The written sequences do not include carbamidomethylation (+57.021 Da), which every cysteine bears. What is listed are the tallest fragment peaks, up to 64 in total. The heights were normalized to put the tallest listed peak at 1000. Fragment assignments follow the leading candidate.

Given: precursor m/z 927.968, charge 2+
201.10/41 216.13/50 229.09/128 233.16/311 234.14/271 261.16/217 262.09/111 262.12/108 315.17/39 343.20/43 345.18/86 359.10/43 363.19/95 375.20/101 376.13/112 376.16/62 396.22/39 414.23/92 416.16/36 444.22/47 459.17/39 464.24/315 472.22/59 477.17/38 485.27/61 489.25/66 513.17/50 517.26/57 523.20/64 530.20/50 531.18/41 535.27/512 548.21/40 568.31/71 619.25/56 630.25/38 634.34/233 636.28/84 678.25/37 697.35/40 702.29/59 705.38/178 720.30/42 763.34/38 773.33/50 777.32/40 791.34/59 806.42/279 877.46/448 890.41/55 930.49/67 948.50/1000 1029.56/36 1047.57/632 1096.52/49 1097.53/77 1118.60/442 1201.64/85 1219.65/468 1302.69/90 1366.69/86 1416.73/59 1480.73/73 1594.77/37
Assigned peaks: int. NN-CO 201.10 | y2-H2O 216.13 | int. NN 229.09 | a2 233.16 | y2 234.14 | b2 261.16 | int. NM[+15.9949] 262.09 | int. FN 262.12 | int. AATA 315.17 | int. TAVA 343.20 | y3-H2O 345.18 | y3 363.19 | b3 375.20 | int. NNM[+15.9949] 376.13 | int. FNN 376.16 | y4 464.24 | b4-NH3 472.22 | int. NNM[+15.9949]T 477.17 | b4 489.25 | y5-H2O 517.26 | int. FNNM[+15.9949] 523.20 | y5 535.27 | b5-NH3 619.25 | y6 634.34 | b5 636.28 | y7 705.38 | b6-NH3 720.30 | b7-NH3 791.34 | y8 806.42 | y9 877.46 | b8-NH3 890.41 | y10-H2O 930.49 | y10 948.50 | y11-H2O 1029.56 | y11 1047.57 | y12 1118.60 | y13-H2O 1201.64 | y13 1219.65 | y14-CH4SO 1302.69 | y14 1366.69 | y15-CH4SO 1416.73 | y15 1480.73 | y16 1594.77
Assignment: IFNNM[+15.9949]TAVAATAVATESK 99%
Molecular formula: C79H131N21O28S | Backbone bonds with an ion: 15 of 17 | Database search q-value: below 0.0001 | Protein match: 60S acidic ribosomal protein P0 (EHI_090400, B1N2Z3) | Stretches of unproven order: I1-F2, S17-K18

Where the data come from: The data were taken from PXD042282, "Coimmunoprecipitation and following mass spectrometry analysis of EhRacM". The sample was taken from Entamoeba histolytica HM-1:IMSS. DSP crosslinking, anti-HA agarose immunoprecipitation, HA-peptide elution; SP3 cleanup, reduction/alkylation, on-bead trypsin digestion; nanoLC C18 reverse-phase, Orbitrap Fusion Lumos DDA with HCD; Mascot/Scaffold search. Recorded for this sample: strain: HM-1:IMSS; material: trophozoites; genotype: empty vector (pEhEx-HA mock); treatment: DSP crosslinking; medium: BIS medium; extract: anti-HA co-immunoprecipitation eluate. Protease used: trypsin. Mass spectrometer: Orbitrap Fusion Lumos.